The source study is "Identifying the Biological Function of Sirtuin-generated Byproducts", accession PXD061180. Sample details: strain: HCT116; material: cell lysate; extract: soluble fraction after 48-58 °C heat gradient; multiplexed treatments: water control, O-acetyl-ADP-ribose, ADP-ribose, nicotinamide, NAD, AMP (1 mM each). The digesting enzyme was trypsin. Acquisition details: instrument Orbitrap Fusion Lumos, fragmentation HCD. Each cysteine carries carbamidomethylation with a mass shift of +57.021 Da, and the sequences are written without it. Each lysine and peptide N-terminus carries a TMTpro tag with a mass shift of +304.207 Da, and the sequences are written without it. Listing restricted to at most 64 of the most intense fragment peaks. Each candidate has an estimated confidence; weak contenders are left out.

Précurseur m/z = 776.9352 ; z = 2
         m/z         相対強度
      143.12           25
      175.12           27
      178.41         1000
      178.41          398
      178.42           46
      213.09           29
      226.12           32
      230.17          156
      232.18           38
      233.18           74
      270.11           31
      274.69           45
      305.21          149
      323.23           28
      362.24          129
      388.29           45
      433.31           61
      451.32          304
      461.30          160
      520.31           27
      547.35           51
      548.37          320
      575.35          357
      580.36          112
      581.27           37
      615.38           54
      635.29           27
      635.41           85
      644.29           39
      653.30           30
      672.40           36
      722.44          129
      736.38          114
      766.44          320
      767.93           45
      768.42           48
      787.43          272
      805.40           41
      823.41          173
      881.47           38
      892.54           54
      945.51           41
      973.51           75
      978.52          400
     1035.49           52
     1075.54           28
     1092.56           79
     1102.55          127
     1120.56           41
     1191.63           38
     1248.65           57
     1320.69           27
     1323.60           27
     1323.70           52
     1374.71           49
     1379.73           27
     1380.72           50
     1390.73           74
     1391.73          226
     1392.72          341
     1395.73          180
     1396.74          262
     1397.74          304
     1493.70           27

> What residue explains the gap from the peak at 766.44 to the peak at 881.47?
For a gap of 115.03, the match is aspartate (D), with residue mass 115.03.

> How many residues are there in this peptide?
Residues: 8.

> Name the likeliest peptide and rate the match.
#1 GVNPDWEK (0.99)

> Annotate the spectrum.
978.52: y5; 575.35: b3; 766.44: y3; 451.32: y1; 787.43: b5; 461.30: b2; 305.21: intact tag; 362.24: b1; 1102.55: b7; 580.36: y2; 1092.56: y6; 973.51: b6; 433.31: a2; 547.35: a3; 768.42: precursor-NH3²⁺; 767.93: precursor-H2O²⁺; 945.51: a6; 1191.63: y7; 881.47: y4; 672.40: b4; 1075.54: y6-NH3

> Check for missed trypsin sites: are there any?
Count: 0.

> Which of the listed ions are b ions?
b1, b2, b3, b4, b5, b6 and b7.